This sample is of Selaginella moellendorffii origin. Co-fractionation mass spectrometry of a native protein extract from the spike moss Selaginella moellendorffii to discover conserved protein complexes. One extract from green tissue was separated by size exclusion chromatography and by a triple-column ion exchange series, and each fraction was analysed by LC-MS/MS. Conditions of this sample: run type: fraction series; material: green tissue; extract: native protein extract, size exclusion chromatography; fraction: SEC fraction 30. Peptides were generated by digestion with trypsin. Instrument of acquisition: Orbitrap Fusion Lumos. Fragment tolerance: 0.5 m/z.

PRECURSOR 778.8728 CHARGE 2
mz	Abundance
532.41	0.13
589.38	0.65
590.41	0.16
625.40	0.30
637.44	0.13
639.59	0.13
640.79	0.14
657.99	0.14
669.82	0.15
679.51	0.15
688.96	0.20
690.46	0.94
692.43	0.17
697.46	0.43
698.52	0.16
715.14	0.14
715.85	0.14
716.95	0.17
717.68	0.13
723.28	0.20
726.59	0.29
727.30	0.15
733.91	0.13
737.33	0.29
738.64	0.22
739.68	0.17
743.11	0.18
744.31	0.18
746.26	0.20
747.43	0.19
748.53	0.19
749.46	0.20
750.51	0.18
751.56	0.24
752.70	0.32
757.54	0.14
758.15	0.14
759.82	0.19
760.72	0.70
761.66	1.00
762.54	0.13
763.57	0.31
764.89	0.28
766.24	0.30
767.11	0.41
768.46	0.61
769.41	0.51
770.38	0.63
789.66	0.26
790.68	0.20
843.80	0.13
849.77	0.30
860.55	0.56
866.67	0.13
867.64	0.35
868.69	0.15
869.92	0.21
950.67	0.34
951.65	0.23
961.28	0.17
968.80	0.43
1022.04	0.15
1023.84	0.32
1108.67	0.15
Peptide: AFVSEYAVTGNDAGR
Match probability: 99%
PTMs: none
Mass error: +2.8 ppm
Share of listed intensity explained: 26%
Backbone bonds with an ion: 5 of 14
Peak annotations: y5 532.41, y6 589.38, y6 13C 590.41, b6-H2O 679.51, y7 690.46, b6 697.46, b6 13C 698.52, b7 768.46, y8 789.66, y9 860.55, b8 867.64, b8 13C 868.69